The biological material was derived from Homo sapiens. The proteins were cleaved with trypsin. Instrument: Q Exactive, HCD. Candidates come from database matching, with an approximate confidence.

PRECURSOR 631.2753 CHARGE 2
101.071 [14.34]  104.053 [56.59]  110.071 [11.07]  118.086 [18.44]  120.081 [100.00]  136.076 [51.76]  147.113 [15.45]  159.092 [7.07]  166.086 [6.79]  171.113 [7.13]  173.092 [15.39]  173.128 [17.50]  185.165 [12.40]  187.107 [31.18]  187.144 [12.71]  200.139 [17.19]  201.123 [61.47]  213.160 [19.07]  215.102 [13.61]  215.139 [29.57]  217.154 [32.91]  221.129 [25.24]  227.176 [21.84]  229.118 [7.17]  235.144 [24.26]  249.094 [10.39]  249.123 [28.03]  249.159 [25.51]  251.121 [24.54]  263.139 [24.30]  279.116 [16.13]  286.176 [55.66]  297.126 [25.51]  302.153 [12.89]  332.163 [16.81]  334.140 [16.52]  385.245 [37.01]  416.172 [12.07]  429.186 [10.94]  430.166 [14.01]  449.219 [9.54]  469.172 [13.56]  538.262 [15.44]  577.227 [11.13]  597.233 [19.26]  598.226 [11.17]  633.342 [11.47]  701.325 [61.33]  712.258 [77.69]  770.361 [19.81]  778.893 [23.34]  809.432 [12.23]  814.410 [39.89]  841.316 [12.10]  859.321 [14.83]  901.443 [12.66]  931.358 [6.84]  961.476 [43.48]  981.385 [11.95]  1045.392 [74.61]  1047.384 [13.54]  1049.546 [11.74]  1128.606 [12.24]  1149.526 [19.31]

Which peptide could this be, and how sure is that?
TM[Oxidation]GYQDFADVV
Probability correct: 0.99

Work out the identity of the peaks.
120.081 -> F immonium, 712.258 -> b6, 1045.392 -> b9, 104.053 -> M immonium, 136.076 -> Y immonium, 217.154 -> y2, 597.233 -> b5, 118.086 -> y1, 334.140 -> internal DFA, 859.321 -> b7, 101.071 -> Q immonium, 469.172 -> b4, 841.316 -> b7-H2O, 249.094 -> b2